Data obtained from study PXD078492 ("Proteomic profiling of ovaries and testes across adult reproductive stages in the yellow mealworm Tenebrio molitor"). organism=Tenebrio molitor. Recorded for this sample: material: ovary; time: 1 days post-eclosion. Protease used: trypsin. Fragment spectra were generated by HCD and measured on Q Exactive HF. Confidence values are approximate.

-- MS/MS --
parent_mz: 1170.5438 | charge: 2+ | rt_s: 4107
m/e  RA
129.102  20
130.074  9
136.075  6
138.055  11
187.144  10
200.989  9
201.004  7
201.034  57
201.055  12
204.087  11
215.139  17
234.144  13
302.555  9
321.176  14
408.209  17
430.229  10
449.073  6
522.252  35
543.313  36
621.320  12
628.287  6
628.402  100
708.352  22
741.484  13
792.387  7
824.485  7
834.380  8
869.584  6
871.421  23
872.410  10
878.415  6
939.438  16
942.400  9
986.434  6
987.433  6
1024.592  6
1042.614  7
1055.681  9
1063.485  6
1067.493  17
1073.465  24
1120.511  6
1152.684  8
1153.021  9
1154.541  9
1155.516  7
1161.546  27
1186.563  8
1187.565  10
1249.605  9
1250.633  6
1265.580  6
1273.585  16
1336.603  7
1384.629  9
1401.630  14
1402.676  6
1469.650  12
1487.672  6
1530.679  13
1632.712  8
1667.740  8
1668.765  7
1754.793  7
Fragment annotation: 234.144 y2, 321.176 y3, 408.209 y4, 522.252 y5, 621.320 y6, 708.352 y7, 871.421 y8, 986.434 y9, 1073.465 y10, 1186.563 y11, 1273.585 y12, 1401.630 y13, 1530.679 y14, 1667.740 y15, 834.380 y15²⁺, 1754.793 y16, 942.400 y17²⁺, 1063.485 y19²⁺, 215.139 b2, 939.438 b8, 1067.493 b9, 1154.541 b10, 1469.650 b13, 1632.712 b14, 129.102 y1-H2O, 628.287 y12-H2O²⁺, 1384.629 y13-NH3, 792.387 b7-H2O, 1249.605 b11-H2O, 187.144 a2, 1161.546 precursor-H2O²⁺, 136.075 imm. Y, 987.433 y9 M+1, 1187.565 y11 M+1
Proposed peptide: TLLEESHEQSLSDYSVNSSSK
Assignment confidence: 0.99
Modified residues: none
Formula: C97H154N26O41
Matched intensity: 52%
Measured neutral mass: 2339.073 Da
Order not fixed by the main ion series: T1-L2, L3-E4, S20-K21